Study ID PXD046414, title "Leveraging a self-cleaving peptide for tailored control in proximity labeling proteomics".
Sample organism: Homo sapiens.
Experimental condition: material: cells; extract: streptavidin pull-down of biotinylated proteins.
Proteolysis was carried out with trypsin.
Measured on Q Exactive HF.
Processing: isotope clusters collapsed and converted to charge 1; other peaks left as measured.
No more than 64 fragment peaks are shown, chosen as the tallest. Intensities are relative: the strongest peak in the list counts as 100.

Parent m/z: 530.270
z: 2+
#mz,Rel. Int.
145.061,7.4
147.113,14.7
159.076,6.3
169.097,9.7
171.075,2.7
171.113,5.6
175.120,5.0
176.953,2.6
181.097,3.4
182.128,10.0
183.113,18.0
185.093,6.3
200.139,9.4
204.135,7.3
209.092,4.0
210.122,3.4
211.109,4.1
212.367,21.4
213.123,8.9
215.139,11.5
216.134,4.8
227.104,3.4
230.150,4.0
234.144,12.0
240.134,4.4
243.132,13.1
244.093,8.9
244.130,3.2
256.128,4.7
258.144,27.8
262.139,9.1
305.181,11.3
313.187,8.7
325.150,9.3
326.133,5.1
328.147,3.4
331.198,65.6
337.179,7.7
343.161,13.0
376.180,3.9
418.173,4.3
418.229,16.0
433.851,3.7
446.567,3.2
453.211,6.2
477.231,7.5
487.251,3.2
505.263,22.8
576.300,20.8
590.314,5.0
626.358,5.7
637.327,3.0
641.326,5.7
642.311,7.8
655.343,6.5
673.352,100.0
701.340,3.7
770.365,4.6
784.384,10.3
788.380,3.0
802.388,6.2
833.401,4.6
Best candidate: SGLEPASSPSK
Certainty: 0.99
Elemental formula: C44H74N12O18 | Cleavages seen: 9 of 10 | From protein: Nuclear receptor corepressor 2 (NCOR2, Q9Y618) | Position in protein: 1964-1974 | Organism: Homo sapiens | Observed mass: 1058.525 Da | Order not fixed by the main ion series: S1-G2
Assigned peaks: 145.061 -> b2+ | 147.113 -> y1+ | 159.076 -> int. AS | 169.097 -> int. PA | 171.113 -> int. GL | 185.093 -> int. SP | 209.092 -> int. EP-H2O | 215.139 -> int. LE-CO | 216.134 -> y2-H2O+ | 227.104 -> int. EP | 230.150 -> a3+ | 234.144 -> y2+ | 240.134 -> b3-H2O+ | 243.132 -> int. LE | 244.130 -> y5-H2O++ | 256.128 -> int. PAS | 258.144 -> b3+ | 313.187 -> y3-H2O+ | 331.198 -> y3+ | 337.179 -> y7++ | 343.161 -> int. PASS | 418.229 -> y4+ | 487.251 -> y5-H2O+ | 505.263 -> y5+ | 576.300 -> y6+ | 642.311 -> b7+ | 655.343 -> y7-H2O+ | 673.352 -> y7+ | 784.384 -> y8-H2O+ | 802.388 -> y8+